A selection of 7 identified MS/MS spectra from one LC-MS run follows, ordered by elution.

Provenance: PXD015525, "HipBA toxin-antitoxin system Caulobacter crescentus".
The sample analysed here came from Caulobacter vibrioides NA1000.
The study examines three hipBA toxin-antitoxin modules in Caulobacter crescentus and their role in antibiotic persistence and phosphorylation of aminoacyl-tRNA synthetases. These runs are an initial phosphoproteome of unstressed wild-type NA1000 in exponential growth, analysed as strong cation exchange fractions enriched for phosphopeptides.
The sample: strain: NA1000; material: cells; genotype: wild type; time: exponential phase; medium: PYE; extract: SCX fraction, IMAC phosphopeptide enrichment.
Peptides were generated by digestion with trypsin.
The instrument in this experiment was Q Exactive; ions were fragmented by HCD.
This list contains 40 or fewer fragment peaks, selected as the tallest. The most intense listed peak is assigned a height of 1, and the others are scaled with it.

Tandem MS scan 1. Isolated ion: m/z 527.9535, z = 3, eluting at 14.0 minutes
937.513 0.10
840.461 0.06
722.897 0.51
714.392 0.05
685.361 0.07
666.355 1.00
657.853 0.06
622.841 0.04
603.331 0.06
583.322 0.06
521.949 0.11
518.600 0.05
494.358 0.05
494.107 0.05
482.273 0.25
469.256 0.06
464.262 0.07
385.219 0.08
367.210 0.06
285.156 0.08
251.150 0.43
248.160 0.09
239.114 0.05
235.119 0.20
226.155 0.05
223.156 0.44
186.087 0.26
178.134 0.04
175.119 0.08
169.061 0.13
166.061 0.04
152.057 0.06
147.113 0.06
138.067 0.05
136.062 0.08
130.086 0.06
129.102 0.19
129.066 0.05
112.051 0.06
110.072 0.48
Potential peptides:
* HLSTVGREVGVNTGR - fairly confident
Bonds covered: 4 of 14
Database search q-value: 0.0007
Peak identities:
937.513 0.10 none
840.461 0.06 none
722.897 0.51 y(14)^2
714.392 0.05 none
685.361 0.07 y(7)-NH3
666.355 1.00 y(13)^2
657.853 0.06 none
622.841 0.04 y(12)^2
603.331 0.06 none
583.322 0.06 none
521.949 0.11 p-H2O^3
518.600 0.05 none
494.358 0.05 none
494.107 0.05 none
482.273 0.25 none
469.256 0.06 none
464.262 0.07 none
385.219 0.08 internal REV
367.210 0.06 b(7)-H2O^2
285.156 0.08 none
251.150 0.43 b(2)
248.160 0.09 none
239.114 0.05 none
235.119 0.20 none
226.155 0.05 none
223.156 0.44 a(2)
186.087 0.26 none
178.134 0.04 none
175.119 0.08 y(1)
169.061 0.13 none
166.061 0.04 none
152.057 0.06 none
147.113 0.06 none
138.067 0.05 none
136.062 0.08 none
130.086 0.06 none
129.102 0.19 none
129.066 0.05 none
112.051 0.06 none
110.072 0.48 imm(H)

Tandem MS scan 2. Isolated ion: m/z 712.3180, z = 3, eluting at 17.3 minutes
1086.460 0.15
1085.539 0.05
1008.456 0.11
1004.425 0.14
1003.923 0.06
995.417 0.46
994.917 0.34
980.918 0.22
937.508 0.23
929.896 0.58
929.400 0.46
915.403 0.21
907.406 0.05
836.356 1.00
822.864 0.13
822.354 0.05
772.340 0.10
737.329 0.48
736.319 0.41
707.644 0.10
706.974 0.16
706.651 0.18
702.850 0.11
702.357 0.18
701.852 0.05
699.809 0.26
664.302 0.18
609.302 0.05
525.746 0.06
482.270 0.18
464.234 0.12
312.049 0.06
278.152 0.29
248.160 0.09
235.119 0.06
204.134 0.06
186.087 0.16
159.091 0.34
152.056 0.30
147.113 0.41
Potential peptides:
* GAHAREDFSDRNDAEWMK - fairly confident
Bonds covered: 6 of 17
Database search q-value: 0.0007
Peak identities:
1086.460 0.15 b(10)
1085.539 0.05 none
1008.456 0.11 none
1004.425 0.14 none
1003.923 0.06 none
995.417 0.46 y(16)-NH3^2
994.917 0.34 b(17)^2
980.918 0.22 none
937.508 0.23 none
929.896 0.58 b(16)^2 isotope
929.400 0.46 b(16)^2
915.403 0.21 none
907.406 0.05 none
836.356 1.00 b(15)^2
822.864 0.13 none
822.354 0.05 none
772.340 0.10 none
737.329 0.48 b(7)
736.319 0.41 b(13)^2
707.644 0.10 none
706.974 0.16 none
706.651 0.18 p-NH3^3
702.850 0.11 none
702.357 0.18 none
701.852 0.05 none
699.809 0.26 y(11)^2
664.302 0.18 y(5)
609.302 0.05 none
525.746 0.06 none
482.270 0.18 none
464.234 0.12 y(3)
312.049 0.06 none
278.152 0.29 y(2)
248.160 0.09 none
235.119 0.06 none
204.134 0.06 none
186.087 0.16 none
159.091 0.34 imm(W)
152.056 0.30 none
147.113 0.41 y(1)

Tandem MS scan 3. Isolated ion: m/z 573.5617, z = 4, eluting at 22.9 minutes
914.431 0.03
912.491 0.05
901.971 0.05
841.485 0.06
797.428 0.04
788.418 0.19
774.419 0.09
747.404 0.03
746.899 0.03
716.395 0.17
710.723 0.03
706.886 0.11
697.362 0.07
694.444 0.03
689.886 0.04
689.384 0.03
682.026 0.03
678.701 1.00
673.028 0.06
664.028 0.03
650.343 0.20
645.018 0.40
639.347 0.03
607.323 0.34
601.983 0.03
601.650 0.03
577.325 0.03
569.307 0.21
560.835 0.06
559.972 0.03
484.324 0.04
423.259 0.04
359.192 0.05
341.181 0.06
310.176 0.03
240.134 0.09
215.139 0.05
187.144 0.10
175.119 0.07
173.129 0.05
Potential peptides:
* GSITINGRDQEVYFARPVLR - confident
Bonds covered: 10 of 19
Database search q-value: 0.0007
Peak identities:
914.431 0.03 none
912.491 0.05 none
901.971 0.05 y(15)-NH3^2
841.485 0.06 none
797.428 0.04 none
788.418 0.19 none
774.419 0.09 none
747.404 0.03 y(12)^2 isotope
746.899 0.03 y(12)^2
716.395 0.17 y(18)^3
710.723 0.03 none
706.886 0.11 none
697.362 0.07 none
694.444 0.03 none
689.886 0.04 y(11)^2 isotope
689.384 0.03 y(11)^2
682.026 0.03 none
678.701 1.00 y(17)^3
673.028 0.06 none
664.028 0.03 none
650.343 0.20 none
645.018 0.40 y(16)^3
639.347 0.03 none
607.323 0.34 y(15)^3
601.983 0.03 none
601.650 0.03 none
577.325 0.03 none
569.307 0.21 y(14)^3
560.835 0.06 y(9)^2
559.972 0.03 none
484.324 0.04 y(4)
423.259 0.04 none
359.192 0.05 b(4)
341.181 0.06 b(4)-H2O
310.176 0.03 none
240.134 0.09 b(3)-H2O
215.139 0.05 internal IT
187.144 0.10 internal IT-CO
175.119 0.07 y(1)
173.129 0.05 none

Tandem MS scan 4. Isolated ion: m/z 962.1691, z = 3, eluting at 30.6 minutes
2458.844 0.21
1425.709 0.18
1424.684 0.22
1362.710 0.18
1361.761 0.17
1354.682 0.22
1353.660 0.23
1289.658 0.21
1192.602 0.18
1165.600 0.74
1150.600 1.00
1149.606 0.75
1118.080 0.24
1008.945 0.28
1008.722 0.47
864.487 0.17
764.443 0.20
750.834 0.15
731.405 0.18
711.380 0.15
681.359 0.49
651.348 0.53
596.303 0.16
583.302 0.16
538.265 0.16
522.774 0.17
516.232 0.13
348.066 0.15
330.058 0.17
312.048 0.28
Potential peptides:
* IETHGIPPQAFLGVAGMPGM(+15.99)TAYAGLLR - fairly confident
Bonds covered: 9 of 27
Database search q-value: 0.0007
Peak identities:
2458.844 0.21 none
1425.709 0.18 none
1424.684 0.22 y(14)
1362.710 0.18 none
1361.761 0.17 none
1354.682 0.22 none
1353.660 0.23 y(13)
1289.658 0.21 y(13)-CH4SO
1192.602 0.18 none
1165.600 0.74 y(11)
1150.600 1.00 none
1149.606 0.75 none
1118.080 0.24 none
1008.945 0.28 none
1008.722 0.47 none
864.487 0.17 y(8)
764.443 0.20 none
750.834 0.15 none
731.405 0.18 none
711.380 0.15 none
681.359 0.49 b(13)^2
651.348 0.53 b(6)
596.303 0.16 b(11)^2
583.302 0.16 y(11)^2
538.265 0.16 b(5)
522.774 0.17 b(10)^2
516.232 0.13 none
348.066 0.15 none
330.058 0.17 none
312.048 0.28 none

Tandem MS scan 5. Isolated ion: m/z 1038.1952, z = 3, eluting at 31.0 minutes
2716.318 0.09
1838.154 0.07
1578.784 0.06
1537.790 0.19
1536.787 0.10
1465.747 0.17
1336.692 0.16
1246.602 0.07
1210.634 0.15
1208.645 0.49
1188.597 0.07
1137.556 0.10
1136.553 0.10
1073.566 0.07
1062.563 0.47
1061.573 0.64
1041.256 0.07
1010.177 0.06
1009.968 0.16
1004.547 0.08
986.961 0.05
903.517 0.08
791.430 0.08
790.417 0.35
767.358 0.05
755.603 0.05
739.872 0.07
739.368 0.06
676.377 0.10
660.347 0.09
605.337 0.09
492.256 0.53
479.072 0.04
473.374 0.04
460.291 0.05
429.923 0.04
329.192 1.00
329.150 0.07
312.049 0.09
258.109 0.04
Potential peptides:
* VGSGGVM(+15.99)LPNHAPLMVAEQFGTLNALYPGR - fairly confident
Bonds covered: 14 of 29
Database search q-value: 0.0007
Peak identities:
2716.318 0.09 none
1838.154 0.07 none
1578.784 0.06 none
1537.790 0.19 none
1536.787 0.10 y(14)
1465.747 0.17 y(13)
1336.692 0.16 y(12)
1246.602 0.07 none
1210.634 0.15 none
1208.645 0.49 y(11)
1188.597 0.07 none
1137.556 0.10 b(12) isotope
1136.553 0.10 b(12)
1073.566 0.07 none
1062.563 0.47 none
1061.573 0.64 y(10)
1041.256 0.07 none
1010.177 0.06 none
1009.968 0.16 none
1004.547 0.08 y(9)
986.961 0.05 none
903.517 0.08 y(8)
791.430 0.08 none
790.417 0.35 y(7)
767.358 0.05 none
755.603 0.05 none
739.872 0.07 b(15)^2 isotope
739.368 0.06 b(15)^2
676.377 0.10 y(6)
660.347 0.09 y(12)-NH3^2
605.337 0.09 y(5)
492.256 0.53 y(4)
479.072 0.04 none
473.374 0.04 none
460.291 0.05 none
429.923 0.04 none
329.192 1.00 y(3)
329.150 0.07 none
312.049 0.09 none
258.109 0.04 internal EQ

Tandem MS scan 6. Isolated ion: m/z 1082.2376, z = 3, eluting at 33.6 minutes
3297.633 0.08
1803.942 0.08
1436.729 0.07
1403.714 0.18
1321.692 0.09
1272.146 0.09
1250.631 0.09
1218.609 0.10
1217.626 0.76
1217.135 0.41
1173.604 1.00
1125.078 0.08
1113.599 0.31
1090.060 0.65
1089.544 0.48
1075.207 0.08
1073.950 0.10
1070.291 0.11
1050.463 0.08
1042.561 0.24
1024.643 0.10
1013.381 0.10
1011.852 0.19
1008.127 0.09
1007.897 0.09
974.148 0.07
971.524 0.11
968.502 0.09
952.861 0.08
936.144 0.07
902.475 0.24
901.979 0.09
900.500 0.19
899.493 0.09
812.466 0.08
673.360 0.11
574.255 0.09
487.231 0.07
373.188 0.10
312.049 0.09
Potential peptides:
* LVIGGPFQSPAPFMGPVIDAHAAAQVLAAQDR - fairly confident
Bonds covered: 10 of 31
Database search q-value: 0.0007
Peak identities:
3297.633 0.08 none
1803.942 0.08 none
1436.729 0.07 y(14)
1403.714 0.18 none
1321.692 0.09 y(13)
1272.146 0.09 y(25)-H2O^2
1250.631 0.09 none
1218.609 0.10 none
1217.626 0.76 none
1217.135 0.41 none
1173.604 1.00 y(23)^2
1125.078 0.08 y(22)^2
1113.599 0.31 y(11)
1090.060 0.65 none
1089.544 0.48 none
1075.207 0.08 none
1073.950 0.10 none
1070.291 0.11 none
1050.463 0.08 none
1042.561 0.24 y(10)
1024.643 0.10 none
1013.381 0.10 none
1011.852 0.19 none
1008.127 0.09 none
1007.897 0.09 none
974.148 0.07 none
971.524 0.11 y(9)
968.502 0.09 none
952.861 0.08 none
936.144 0.07 none
902.475 0.24 none
901.979 0.09 y(18)^2
900.500 0.19 none
899.493 0.09 b(9)
812.466 0.08 b(8)
673.360 0.11 y(6)
574.255 0.09 none
487.231 0.07 none
373.188 0.10 internal PFQ
312.049 0.09 none

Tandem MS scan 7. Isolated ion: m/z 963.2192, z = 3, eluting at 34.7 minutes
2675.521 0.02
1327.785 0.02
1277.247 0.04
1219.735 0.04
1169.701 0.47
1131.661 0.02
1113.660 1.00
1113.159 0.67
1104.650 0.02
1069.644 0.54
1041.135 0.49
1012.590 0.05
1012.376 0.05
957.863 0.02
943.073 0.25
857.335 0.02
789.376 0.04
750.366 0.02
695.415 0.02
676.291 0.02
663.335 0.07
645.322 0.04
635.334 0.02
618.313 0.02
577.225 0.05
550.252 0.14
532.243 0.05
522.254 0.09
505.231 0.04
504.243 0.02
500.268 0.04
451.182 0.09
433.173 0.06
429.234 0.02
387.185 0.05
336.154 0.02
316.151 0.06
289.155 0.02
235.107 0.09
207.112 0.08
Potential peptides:
* AYTDVLSGPVPATLLGALPAPLRPALTGR - fairly confident
Bonds covered: 9 of 28
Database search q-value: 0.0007
Peak identities:
2675.521 0.02 none
1327.785 0.02 none
1277.247 0.04 none
1219.735 0.04 none
1169.701 0.47 y(24)^2
1131.661 0.02 y(11)-NH3
1113.660 1.00 y(23)^2 isotope
1113.159 0.67 y(23)^2
1104.650 0.02 y(23)-NH3^2
1069.644 0.54 y(22)^2
1041.135 0.49 y(21)^2
1012.590 0.05 none
1012.376 0.05 none
957.863 0.02 none
943.073 0.25 y(19)^2
857.335 0.02 none
789.376 0.04 b(8)-H2O
750.366 0.02 b(7)
695.415 0.02 y(14)^2
676.291 0.02 none
663.335 0.07 b(6)
645.322 0.04 b(6)-H2O
635.334 0.02 none
618.313 0.02 none
577.225 0.05 none
550.252 0.14 b(5)
532.243 0.05 b(5)-H2O
522.254 0.09 a(5)
505.231 0.04 none
504.243 0.02 none
500.268 0.04 none
451.182 0.09 b(4)
433.173 0.06 b(4)-H2O
429.234 0.02 internal TDVL
387.185 0.05 none
336.154 0.02 b(3)
316.151 0.06 internal TDV
289.155 0.02 none
235.107 0.09 b(2)
207.112 0.08 a(2)